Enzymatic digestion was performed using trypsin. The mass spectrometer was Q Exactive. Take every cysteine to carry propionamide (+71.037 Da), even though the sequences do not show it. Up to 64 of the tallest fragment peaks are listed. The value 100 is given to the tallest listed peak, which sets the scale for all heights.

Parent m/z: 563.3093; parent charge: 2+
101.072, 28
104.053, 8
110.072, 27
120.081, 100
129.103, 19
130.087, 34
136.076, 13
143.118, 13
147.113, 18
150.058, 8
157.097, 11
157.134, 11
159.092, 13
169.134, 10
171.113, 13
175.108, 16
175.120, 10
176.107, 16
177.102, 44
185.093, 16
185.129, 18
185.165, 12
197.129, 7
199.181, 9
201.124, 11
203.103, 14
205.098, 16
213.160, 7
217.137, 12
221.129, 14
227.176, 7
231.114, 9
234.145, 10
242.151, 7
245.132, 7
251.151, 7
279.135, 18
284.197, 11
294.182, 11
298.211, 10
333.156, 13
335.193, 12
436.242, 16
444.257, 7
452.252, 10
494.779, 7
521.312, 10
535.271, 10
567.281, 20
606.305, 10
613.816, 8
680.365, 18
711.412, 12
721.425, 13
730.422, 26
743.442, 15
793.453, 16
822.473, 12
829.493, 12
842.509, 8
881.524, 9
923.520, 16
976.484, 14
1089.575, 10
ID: TTTTSLGGLFK [99%]
Modified residues: none; Elemental formula: C50H84N12O17; Cleavages seen: 6 of 10; Cleavage: one end was not made by the enzyme
Peak identities: 120.081: F immonium, 129.103: y1-H2O, 130.087: y1-NH3, 147.113: y1, 175.108: a2, 185.093: b2-H2O, 203.103: b2, 294.182: y2, 521.312: y5, 721.425: y7, 822.473: y8, 923.520: y9